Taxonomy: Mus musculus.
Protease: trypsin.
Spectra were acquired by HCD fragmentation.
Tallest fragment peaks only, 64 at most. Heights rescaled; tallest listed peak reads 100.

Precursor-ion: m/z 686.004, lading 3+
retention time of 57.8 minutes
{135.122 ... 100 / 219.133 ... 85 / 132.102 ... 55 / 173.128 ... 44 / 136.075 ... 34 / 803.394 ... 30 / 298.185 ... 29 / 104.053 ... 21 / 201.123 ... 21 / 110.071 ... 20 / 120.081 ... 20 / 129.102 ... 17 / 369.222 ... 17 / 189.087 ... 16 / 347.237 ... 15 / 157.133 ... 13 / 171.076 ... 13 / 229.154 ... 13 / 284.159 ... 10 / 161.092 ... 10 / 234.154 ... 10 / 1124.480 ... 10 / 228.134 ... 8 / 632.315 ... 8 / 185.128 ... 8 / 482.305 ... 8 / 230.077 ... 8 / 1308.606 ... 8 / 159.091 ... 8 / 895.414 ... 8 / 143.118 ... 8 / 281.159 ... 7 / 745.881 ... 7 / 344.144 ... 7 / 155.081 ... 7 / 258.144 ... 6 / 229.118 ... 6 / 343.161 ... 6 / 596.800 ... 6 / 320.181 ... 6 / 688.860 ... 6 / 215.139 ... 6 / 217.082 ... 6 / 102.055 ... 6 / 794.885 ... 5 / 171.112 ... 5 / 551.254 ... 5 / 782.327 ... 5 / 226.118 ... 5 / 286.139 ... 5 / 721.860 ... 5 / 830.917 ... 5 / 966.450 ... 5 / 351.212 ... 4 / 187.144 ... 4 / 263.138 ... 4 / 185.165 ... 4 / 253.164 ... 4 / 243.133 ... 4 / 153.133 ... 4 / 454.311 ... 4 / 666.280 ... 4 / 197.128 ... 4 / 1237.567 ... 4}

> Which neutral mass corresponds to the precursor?
The m/z less the proton mass (1.00728), all multiplied by 3, is 2054.990 Da.

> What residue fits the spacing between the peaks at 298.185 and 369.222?
The observed gap, 71.037, agrees with the residue mass of alanine (A), 71.037.

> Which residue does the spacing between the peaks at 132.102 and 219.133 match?
Observed 87.031, residue mass 87.032, matched to serine (S).

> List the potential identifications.
YK[Label:13C(6)]AISEELDHALNDMTSI
Estimated confidence: 99%

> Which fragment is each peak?
219.133 y2; 132.102 y1; 136.075 Imm-Y; 803.394 b14²⁺; 298.185 b2; 104.053 Imm-M; 201.123 y2-H2O; 110.071 Imm-H; 369.222 b3; 189.087 internal TS; 157.133 internal AI-CO; 171.076 internal TS-H2O; 161.092 internal TS-CO; 228.134 internal LN; 632.315 b11²⁺; 185.128 internal AI; 482.305 b4; 230.077 internal ND; 281.159 b2-NH3; 745.881 b13²⁺; 229.118 internal LD; 343.161 internal LND; 596.800 b10²⁺; 320.181 y3; 688.860 b12²⁺; 215.139 internal EL-CO; 217.082 internal SE; 102.055 Imm-E; 794.885 b14-NH3²⁺; 351.212 b3-H2O; 243.133 internal EL; 454.311 a4

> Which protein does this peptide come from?
Tropomyosin alpha-1 chain (Tpm1, P58771), residues 267 to 284.

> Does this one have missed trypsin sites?
Zero.

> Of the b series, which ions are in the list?
b2, b3, b4, b10, b11, b12, b13 and b14.

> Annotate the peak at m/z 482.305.
At m/z 482.305 the ion is b4, which denotes the first 4 residues (YKAI), charge 1+.